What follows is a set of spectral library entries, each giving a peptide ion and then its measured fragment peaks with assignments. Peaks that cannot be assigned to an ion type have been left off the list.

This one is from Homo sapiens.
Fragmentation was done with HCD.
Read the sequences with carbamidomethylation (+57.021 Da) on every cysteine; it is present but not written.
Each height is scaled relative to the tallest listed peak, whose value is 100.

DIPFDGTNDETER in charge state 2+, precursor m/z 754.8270
120.081  3 F immonium
175.119  7 y1
201.123  23 a2
217.133  30 internal-PF-CO
229.119  4 b2
245.128  14 internal-PF
304.160  1 y2
360.155  17 internal-PFD
405.209  4 y3
417.175  2 internal-PFDG
518.225  1 internal-PFDGT
534.250  7 y4
592.243  2 y10++
631.767  13 y11-H2O++
640.773  100 y11++
649.278  5 y5
763.323  8 y6
864.372  6 y7
921.389  30 y8
1018.400  5 y9-H2O
1019.387  2 y9-NH3
1036.417  46 y9
1165.470  2 y10-H2O
1166.458  1 y10-NH3
1183.485  22 y10
1280.540  18 y11
Certainty: 99%

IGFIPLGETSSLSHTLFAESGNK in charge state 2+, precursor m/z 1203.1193
110.071  8 H immonium
120.081  93 F immonium
129.102  15 y1-H2O
147.113  6 y1
171.112  12 b2
183.149  15 internal-IP-CO
211.143  10 internal-IP
261.155  11 y2
268.167  5 internal-PLG
290.189  5 a3
318.180  100 b3
397.206  9 internal-PLGE
403.270  24 a4
405.209  21 y4
431.264  7 b4
528.319  6 b5
534.252  12 y5
605.286  14 y6
752.356  13 y7
865.440  6 y8
882.918  8 y17++
966.487  11 y9
978.985  13 y19-H2O++
987.992  60 y19++
988.491  81 y19++ iso1
1044.529  7 b20++
1103.544  9 y10
1190.582  18 y11
1194.623  6 precursor-NH3++
1303.651  7 y12
1390.689  9 y13
1477.720  3 y14
1578.764  7 y15
1764.823  8 y17
1974.986  20 y19
Certainty: 99%

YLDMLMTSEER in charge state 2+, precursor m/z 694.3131
136.076  73 Y immonium
158.093  2 y1-NH3
175.119  12 y1
217.137  2 internal-ML-CO
219.080  6 internal-DM-CO
229.118  1 internal-LD
233.095  1 internal-MT
245.131  2 internal-ML
247.076  4 internal-DM
249.160  71 a2
277.154  21 b2
287.135  2 y2-NH3
304.161  12 y2
360.159  14 internal-LDM
392.181  51 b3
473.245  2 internal-LDML
491.200  2 internal-DMLM
495.230  2 a4
503.211  2 y4-NH3
520.238  13 y4
523.224  7 b4
621.285  35 y5
734.309  3 y6-H2O
752.323  78 y6
865.409  45 y7
996.448  32 y8
1093.458  2 y9-H2O
1094.459  3 y9-H2O iso1
1111.475  100 y9
1224.553  8 y10
Certainty: 99%

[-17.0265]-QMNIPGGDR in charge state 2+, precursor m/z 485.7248
101.071  2 Q immonium
112.087  2 R-NH3 immonium
155.081  2 internal-PG
158.092  2 y1-NH3
175.119  23 y1
212.102  2 internal-PGG
215.085  10 a2
243.080  18 b2
246.091  1 internal-MN
251.124  7 y5++
327.129  4 internal-PGGD
329.127  3 a3
357.122  45 b3
387.158  2 y4-NH3
404.188  7 y4
442.212  6 a4
470.205  2 b4
483.230  3 y5-H2O
501.241  100 y5
Certainty: 98%